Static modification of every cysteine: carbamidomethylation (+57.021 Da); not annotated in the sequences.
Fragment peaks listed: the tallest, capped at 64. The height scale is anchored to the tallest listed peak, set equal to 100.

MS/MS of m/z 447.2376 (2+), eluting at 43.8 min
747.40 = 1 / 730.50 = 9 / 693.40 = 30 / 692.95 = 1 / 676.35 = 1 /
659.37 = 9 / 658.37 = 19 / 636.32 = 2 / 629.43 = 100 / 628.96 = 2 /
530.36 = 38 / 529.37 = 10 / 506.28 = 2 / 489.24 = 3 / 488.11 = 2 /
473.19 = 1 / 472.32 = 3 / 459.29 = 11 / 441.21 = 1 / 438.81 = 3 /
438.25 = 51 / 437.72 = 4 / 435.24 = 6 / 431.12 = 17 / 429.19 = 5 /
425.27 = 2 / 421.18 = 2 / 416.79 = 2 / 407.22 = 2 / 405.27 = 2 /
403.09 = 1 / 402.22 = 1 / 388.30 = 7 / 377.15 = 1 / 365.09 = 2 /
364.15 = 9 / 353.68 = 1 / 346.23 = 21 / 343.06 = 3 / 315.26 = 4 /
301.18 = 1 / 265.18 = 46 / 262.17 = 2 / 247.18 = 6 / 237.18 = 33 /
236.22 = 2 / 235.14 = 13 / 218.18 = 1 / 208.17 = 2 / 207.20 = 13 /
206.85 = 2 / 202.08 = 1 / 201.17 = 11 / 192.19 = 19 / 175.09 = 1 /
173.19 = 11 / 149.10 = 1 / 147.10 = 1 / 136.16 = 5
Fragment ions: 346.23 [y3 +KAQ], 459.29 [y4 +L], 530.36 [y5 +A], 235.14 [b2 +FS], 364.15 [b3 +E], 435.24 [b4 +A], 201.17 [y2-NH3], 658.37 [b6-H2O], 207.20 [a2], 438.25 [precursor-H2O++], 365.09 [b3 13C]
Suggested sequence: FSEALKAQ (99%)
Formula: C40H64N10O13
Calculated monoisotopic mass: 892.4654 Da
Precursor mass error: -5.3 ppm
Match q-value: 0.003
Source protein: Uncharacterized protein (AB1Y20_005409, A0AB34J5W7)
Species: Prymnesium parvum
Observed mass: 892.461 Da
Order not fixed by the main ion series: F1-S2, K6-Q8

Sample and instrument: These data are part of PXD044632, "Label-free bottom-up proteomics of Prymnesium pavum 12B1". The sample was taken from Prymnesium parvum. Proteolytic enzyme: trypsin. The fragmentation method was CID, and the measurements were made on Orbitrap Fusion. Fragment m/z values are accurate only to about 0.5.